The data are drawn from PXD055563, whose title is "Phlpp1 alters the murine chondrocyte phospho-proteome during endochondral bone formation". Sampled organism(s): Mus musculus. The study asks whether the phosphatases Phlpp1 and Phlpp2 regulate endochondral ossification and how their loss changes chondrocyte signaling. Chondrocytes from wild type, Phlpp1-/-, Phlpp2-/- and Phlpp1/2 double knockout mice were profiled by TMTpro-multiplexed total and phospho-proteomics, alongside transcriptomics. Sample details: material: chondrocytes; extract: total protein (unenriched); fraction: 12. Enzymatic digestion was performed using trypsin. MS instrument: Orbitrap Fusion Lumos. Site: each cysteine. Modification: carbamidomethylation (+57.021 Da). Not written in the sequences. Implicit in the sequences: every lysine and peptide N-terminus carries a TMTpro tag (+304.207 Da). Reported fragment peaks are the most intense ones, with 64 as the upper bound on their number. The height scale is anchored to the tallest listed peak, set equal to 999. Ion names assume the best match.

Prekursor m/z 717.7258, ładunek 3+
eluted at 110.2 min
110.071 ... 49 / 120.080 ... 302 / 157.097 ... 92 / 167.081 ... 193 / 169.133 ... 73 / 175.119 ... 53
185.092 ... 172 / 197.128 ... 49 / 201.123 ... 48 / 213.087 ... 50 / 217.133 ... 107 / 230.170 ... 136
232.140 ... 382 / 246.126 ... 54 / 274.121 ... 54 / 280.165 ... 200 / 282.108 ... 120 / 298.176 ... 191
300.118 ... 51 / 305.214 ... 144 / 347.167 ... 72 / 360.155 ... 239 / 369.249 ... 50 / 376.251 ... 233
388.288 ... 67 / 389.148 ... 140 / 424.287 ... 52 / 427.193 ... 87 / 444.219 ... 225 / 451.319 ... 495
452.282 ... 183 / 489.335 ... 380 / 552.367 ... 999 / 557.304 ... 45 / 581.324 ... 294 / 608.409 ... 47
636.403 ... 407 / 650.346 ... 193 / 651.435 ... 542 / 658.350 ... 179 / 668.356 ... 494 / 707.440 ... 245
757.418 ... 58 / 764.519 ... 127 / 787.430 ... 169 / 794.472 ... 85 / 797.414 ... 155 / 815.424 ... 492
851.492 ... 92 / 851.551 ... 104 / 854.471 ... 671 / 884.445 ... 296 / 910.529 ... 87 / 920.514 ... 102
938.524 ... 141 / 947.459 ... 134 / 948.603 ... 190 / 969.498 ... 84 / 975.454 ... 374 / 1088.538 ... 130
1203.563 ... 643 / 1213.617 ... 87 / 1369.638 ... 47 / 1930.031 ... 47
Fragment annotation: y1 +K at 451.319; y2 +T at 552.367; y3 +V at 651.435; y4 +L at 764.519; y5 +S at 851.551; y6 +P at 948.603; b1 +F at 452.282; b2 +E at 581.324; b3 +S at 668.356; b4 +F at 815.424; b5 +C at 975.454; b6 +L at 1088.538; b7 +D at 1203.563; b3-H2O at 650.346; b4-H2O at 797.414; b9-H2O at 1369.638; a1 at 424.287; a4 at 787.430; a5 at 947.459; internal PS-CO at 157.097; internal PS-H2O at 167.081; internal PS at 185.092; internal SL at 201.123; internal DP at 213.087; internal CL-CO at 246.126; internal CL at 274.121; internal PSL-H2O at 280.165; internal DPS-H2O at 282.108; internal PSL at 298.176; internal DPS at 300.118; internal CLD at 389.148; F immonium at 120.080; intact tag at 305.214
Potential peptides:
* FESFCLDPSLVTK | 0.99
Mods: only the fixed ones
Chemical formula: C86[13C]14H157N17[15N]4O28S
Theoretical neutral mass: 2150.1579 Da
Bonds covered: 12 of 12
From protein: Signal recognition particle subunit SRP68 (Srp68, Q8BMA6)
Taxon: Mus musculus
Likely also present: AIFASGSPFDPVTLPDGR (3+, m/z 717.72): y1 at 175.119; y2 at 232.140; y3 at 347.167; y4 at 444.219; b2 at 489.335; y5 at 557.304; b3 at 636.403; y6 at 658.350; b4 at 707.440; y7 at 757.418; b5 at 794.472; b6 at 851.492; y8 at 854.471; b7 at 938.524; y9 at 969.498; y11 at 1213.617